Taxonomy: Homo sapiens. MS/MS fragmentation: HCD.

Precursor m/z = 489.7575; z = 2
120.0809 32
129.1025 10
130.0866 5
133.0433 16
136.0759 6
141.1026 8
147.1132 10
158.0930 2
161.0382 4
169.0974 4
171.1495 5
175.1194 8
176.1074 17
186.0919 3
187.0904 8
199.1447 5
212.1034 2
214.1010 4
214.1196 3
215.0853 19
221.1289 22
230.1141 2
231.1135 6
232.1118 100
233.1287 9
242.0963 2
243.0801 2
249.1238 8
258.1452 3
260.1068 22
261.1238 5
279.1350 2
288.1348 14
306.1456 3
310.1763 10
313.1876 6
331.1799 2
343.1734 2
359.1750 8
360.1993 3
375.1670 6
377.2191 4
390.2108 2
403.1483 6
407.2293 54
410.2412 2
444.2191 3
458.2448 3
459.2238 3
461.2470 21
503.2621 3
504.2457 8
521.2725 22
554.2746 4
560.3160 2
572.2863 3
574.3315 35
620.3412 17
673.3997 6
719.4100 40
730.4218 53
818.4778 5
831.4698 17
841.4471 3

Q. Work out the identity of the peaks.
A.
- 129.1025: y1-H2O
- 130.0866: y1-NH3
- 133.0433: a1
- 136.0759: Imm-Y
- 147.1132: y1
- 171.1495: int VV-CO
- 199.1447: int VV
- 212.1034: int NP
- 214.1196: int VN
- 232.1118: a2
- 233.1287: int PY-CO
- 242.0963: b2-H2O
- 260.1068: b2
- 261.1238: int PY
- 310.1763: y2
- 313.1876: int VVN
- 331.1799: a3
- 359.1750: b3
- 375.1670: int NPY
- 407.2293: y3
- 410.2412: int VVNP
- 458.2448: b4
- 503.2621: y4-H2O
- 504.2457: y4-NH3
- 521.2725: y4
- 554.2746: b5-H2O
- 572.2863: b5
- 620.3412: y5
- 719.4100: y6
- 818.4778: y7

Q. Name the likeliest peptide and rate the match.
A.
  C(cam)VVVNPYK (secure, 99%)
Another precursor seems to contribute: FTGVITQGR [z=2] - y1 175.1194, b2 249.1238, b3 306.1456, y3 360.1993, y4 461.2470, y5 574.3315, y6 673.3997, y7 730.4218, y8 831.4698